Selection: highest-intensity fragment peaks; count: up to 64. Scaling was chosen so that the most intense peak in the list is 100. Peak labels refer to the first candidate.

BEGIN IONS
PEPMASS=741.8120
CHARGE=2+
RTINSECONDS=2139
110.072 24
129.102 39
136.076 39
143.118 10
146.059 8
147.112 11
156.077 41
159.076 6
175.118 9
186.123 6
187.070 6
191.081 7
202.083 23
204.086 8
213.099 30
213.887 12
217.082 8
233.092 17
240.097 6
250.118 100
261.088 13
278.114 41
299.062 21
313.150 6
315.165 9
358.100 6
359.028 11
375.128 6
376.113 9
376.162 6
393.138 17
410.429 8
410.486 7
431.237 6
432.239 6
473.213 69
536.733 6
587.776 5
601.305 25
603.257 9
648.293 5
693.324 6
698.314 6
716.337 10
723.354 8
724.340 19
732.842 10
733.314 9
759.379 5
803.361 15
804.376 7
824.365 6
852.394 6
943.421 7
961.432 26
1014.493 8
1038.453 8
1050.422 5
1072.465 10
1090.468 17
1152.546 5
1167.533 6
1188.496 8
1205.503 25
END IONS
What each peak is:
mz,ion
110.07,imm H
136.08,imm Y
156.08,y1
159.08,internal-GT
187.07,internal-EG
213.10,y2
250.12,a2
261.09,b2-17
278.11,b2
375.13,b3-18
376.11,b3-17
376.16,y3
393.14,b3
473.21,y4
536.73,y10-18^2
601.31,y5
603.26,y11^2
698.31,y6-18
716.34,y6
803.36,y7
943.42,y9-18
961.43,y9
1072.47,y10-18
1090.47,y10
1188.50,y11-17
1205.50,y11
Candidate sequences:
1) NYDEGTSDKPYGH: secure
PTMs: none
Formula: C63H87N17O25
Bonds covered: 10 of 12
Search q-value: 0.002
Source protein: 60S ribosomal protein L27 (DPMN_064641, A0A9D4CDY1)
Precursor neutral mass: 1481.609 Da

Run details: Source organism: Dreissena rostriformis bugensis. Conditions of this sample: material: digestive gland. enzyme=trypsin. Spectra from Q Exactive HF-X.